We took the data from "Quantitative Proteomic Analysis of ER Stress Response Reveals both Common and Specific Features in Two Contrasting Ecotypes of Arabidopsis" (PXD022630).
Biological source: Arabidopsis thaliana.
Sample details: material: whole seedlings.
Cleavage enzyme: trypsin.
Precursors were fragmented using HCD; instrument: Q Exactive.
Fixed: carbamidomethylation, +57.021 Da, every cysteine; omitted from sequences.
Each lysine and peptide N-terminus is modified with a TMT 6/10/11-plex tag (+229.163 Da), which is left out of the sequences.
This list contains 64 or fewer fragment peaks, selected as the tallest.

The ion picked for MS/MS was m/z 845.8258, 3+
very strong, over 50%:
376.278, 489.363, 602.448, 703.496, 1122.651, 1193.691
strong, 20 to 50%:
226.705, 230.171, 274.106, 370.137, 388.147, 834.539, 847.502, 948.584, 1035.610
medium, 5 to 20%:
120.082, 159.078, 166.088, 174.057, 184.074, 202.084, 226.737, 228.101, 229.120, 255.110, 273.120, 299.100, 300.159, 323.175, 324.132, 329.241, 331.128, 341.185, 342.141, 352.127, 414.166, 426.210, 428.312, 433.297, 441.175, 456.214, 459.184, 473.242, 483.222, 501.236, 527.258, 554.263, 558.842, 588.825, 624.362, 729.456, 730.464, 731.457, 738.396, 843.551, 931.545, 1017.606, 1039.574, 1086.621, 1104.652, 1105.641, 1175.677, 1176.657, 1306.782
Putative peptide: VVPGFLGGSADLASSNMTLLK [confident]
Mods: only the fixed ones
Calculated mass: 2534.4184 Da
Intensity explained: 68%
Cleavages seen: 13 of 20
Observed mass: 2534.456 Da
Order not shown by the fragments: P3-F5, L6-D11
Assignments:
y1	376.278
y2	489.363
y3	602.448
y4	703.496
y5	834.539
y6	948.584
y7	1035.610
y8	1122.651
y9	1193.691
y10	1306.782
b1	329.241
b2	428.312
b5	729.456
y6-NH3	931.545
y7-H2O	1017.606
y8-H2O	1104.652
y9-H2O	1175.677
y9-NH3	1176.657
y9-NH3++	588.825
SA internal	159.078
SN-H2O internal	184.074
SN internal	202.084
DL internal	229.120
GGSA internal	273.120
SAD internal	274.106
ADL internal	300.159
GSAD internal	331.128
F immonium	120.082
tag ion	230.171
y8-H2O isotope	1105.641